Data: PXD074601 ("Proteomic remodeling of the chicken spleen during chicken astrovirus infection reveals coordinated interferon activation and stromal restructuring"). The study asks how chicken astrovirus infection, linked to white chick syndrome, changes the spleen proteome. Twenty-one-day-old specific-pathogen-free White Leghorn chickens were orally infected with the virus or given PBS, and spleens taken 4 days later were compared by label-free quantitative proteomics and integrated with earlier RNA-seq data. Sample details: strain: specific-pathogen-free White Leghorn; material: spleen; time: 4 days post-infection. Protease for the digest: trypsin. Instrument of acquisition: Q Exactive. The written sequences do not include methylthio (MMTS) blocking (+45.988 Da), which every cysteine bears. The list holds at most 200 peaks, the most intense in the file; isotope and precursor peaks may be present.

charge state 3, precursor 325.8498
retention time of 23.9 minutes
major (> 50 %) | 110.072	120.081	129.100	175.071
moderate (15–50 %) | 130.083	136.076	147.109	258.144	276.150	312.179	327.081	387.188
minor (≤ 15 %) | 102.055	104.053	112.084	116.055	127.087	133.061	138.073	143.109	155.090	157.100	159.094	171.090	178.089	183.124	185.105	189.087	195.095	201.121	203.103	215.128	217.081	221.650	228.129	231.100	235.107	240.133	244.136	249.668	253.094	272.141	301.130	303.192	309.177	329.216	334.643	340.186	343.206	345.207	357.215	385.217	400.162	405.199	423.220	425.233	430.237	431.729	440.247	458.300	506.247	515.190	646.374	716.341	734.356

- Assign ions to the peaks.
  102.055: immonium E
203.103: y3++
258.144: y2-H2O
329.216: a3
340.186: b3-NH3
357.215: b3
387.188: y3-H2O
405.199: y3
423.220: y7-NH3++
431.729: y7++
506.247: y4
716.341: y6-H2O
734.356: y6

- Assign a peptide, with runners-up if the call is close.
  IKDLTEEK (confident, 99%)

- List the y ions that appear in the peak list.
  y3, y4, y6 and y7.

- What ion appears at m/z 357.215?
  m/z: 357.215 | Ion: b3 | Description: the first 3 residues (IKD), charge 1+

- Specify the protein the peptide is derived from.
  Aspartate--tRNA ligase, cytoplasmic (DARS, Q5ZJQ6), residues 50 to 57.